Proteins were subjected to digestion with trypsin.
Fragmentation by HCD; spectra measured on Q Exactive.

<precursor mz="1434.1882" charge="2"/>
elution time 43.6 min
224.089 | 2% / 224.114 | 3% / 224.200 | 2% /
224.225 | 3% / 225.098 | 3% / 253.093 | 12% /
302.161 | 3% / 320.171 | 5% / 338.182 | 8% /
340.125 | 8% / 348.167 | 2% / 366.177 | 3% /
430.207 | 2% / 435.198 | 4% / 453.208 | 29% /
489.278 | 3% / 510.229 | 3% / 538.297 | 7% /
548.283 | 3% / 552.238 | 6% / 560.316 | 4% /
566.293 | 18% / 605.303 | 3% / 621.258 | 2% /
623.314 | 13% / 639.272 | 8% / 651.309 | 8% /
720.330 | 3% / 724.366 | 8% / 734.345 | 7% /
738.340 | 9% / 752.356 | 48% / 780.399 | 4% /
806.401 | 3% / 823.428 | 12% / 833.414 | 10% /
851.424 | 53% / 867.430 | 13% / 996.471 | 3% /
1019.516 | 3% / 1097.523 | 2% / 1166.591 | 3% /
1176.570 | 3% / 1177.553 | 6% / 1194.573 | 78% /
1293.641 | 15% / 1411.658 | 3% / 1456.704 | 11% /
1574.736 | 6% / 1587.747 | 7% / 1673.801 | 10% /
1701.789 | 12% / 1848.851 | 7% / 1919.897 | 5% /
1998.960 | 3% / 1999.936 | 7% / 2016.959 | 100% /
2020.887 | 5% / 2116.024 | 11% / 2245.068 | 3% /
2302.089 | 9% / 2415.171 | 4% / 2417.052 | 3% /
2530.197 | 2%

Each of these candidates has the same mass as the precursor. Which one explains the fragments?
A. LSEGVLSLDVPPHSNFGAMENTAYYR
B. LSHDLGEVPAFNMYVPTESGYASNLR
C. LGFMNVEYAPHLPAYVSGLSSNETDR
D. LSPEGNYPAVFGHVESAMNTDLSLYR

LSHDLGEVPAFNMYVPTESGYASNLR (B).

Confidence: 99%
Annotated peaks:
y4: 489.28
y5: 560.32
y7: 780.40
y8: 867.43
y9: 996.47
y10: 1097.52
y11: 1194.57
y12: 1293.64
y13: 1456.70
y14: 1587.75
y15: 1701.79
y16: 1848.85
y17: 1919.90
y18: 2016.96
y19: 2116.02
y20: 2245.07
y21: 2302.09
y22: 2415.17
y23: 2530.20
b3: 338.18
b4: 453.21
b5: 566.29
b6: 623.31
b7: 752.36
b8: 851.42
b10: 1019.52
b11: 1166.59
b13: 1411.66
b14: 1574.74
b15: 1673.80
y11-H2O: 1176.57
y11-NH3: 1177.55
y18-NH3: 1999.94
b3-H2O: 320.17
b4-H2O: 435.20
b5-H2O: 548.28
b6-H2O: 605.30
b7-H2O: 734.35
b8-H2O: 833.41
a5: 538.30
a7: 724.37
a8: 823.43
internal-SH: 225.10
internal-HD: 253.09
internal-SHD: 340.13
internal-HDL: 366.18
internal-PAFN: 430.21